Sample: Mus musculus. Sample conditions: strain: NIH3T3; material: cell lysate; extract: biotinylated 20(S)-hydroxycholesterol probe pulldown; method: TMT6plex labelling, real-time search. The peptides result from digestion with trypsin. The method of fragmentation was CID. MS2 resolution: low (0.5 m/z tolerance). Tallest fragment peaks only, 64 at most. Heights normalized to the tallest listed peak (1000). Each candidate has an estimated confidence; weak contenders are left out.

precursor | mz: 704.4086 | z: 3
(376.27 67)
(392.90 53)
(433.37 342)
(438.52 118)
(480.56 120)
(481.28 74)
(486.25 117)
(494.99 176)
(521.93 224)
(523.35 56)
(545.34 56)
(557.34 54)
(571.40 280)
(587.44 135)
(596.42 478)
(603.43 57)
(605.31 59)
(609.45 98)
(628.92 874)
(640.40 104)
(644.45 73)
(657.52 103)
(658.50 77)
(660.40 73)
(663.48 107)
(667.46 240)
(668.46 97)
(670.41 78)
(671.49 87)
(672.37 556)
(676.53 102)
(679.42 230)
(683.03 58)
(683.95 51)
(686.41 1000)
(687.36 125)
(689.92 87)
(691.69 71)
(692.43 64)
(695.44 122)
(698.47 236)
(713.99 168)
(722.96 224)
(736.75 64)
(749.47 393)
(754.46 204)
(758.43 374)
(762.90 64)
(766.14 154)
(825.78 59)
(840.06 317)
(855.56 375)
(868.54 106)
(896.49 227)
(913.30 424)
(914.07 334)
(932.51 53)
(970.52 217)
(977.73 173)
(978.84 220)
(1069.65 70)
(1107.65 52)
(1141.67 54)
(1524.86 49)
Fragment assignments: 628.92 = b7²⁺; 596.42 = y3; 749.47 = b10-H2O²⁺; 855.56 = y6; 758.43 = b10²⁺; 433.37 = y2; 840.06 = b11²⁺; 667.46 = y4; 698.47 = p-H2O³⁺; 679.42 = b8²⁺; 722.96 = b9²⁺; 521.93 = b5²⁺; 970.52 = y7; 754.46 = y5; 713.99 = b9-H2O²⁺; 587.44 = b1; 486.25 = y7²⁺ or b4²⁺; 868.54 = b12²⁺; 668.46 = y4 iso1; 670.41 = b8-H2O²⁺; 1069.65 = y8; 376.27 = y1; 762.90 = y12²⁺; 1141.67 = b6; 1524.86 = y12
Match: [+229.1629]-K[+229.1629]PWTAVDTSAYGK[+229.1629] (prob. 0.99)
Modifications: a TMT 6/10/11-plex tag on the N-terminus, a TMT 6/10/11-plex tag on K1 and a TMT 6/10/11-plex tag on K13; Mass error: +0.4 ppm; Share of listed intensity explained: 50%